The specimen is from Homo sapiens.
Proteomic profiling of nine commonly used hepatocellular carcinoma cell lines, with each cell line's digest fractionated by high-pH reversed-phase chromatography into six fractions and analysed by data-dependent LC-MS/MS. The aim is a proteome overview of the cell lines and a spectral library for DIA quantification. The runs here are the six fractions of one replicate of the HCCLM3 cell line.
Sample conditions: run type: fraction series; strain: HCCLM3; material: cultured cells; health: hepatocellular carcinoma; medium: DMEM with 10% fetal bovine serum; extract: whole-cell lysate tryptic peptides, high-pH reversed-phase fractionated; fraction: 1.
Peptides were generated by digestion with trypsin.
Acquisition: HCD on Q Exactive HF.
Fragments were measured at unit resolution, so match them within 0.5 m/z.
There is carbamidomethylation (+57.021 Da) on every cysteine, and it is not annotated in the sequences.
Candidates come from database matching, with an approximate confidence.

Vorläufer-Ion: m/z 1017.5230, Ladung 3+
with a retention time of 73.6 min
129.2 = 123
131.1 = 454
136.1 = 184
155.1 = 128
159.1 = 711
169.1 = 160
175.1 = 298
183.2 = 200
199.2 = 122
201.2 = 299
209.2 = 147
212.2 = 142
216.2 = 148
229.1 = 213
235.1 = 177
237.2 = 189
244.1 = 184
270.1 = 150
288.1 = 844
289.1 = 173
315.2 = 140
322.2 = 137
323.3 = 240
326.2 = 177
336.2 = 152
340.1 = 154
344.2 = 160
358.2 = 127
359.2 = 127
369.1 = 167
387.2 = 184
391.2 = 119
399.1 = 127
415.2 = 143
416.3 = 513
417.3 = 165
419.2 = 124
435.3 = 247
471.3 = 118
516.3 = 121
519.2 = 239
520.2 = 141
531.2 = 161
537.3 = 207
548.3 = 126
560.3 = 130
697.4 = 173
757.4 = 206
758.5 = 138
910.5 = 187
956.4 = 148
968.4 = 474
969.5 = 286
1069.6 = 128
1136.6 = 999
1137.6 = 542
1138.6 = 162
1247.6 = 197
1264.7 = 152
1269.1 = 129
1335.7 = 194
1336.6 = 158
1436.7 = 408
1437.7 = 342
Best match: SAEVEMTAYVILAHVTAQPAPNPEDLKR, 0.99
Modified residues: none; Elemental formula: C134H216N36O43S; Error: -2.3 ppm; Matched intensity: 55%; Backbone bonds with an ion: 13 of 27; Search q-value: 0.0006; Observed mass: 3049.547 Da; Stretches of unproven order: S1-A2, M6-V15, P19-A20, P21-N22, P23-E24, L26-K27
Annotation: 175.1 [y1+], 416.3 [y3+], 531.2 [y4+], 757.4 [y6+], 968.4 [y8+], 1136.6 [y10+], 1264.7 [y11+], 1335.7 [y12+], 1436.7 [y13+], 159.1 [b2+], 288.1 [b3+], 387.2 [b4+], 516.3 [b5+], 1247.6 [y11-NH3+], 270.1 [b3-H2O+], 369.1 [b4-H2O+], 131.1 [a2+], 359.2 [a4+], 136.1 [imm(Y)], 417.3 [y3+ 13C], 969.5 [y8+ 13C], 1137.6 [y10+ 13C], 1336.6 [y12+ 13C], 1437.7 [y13+ 13C]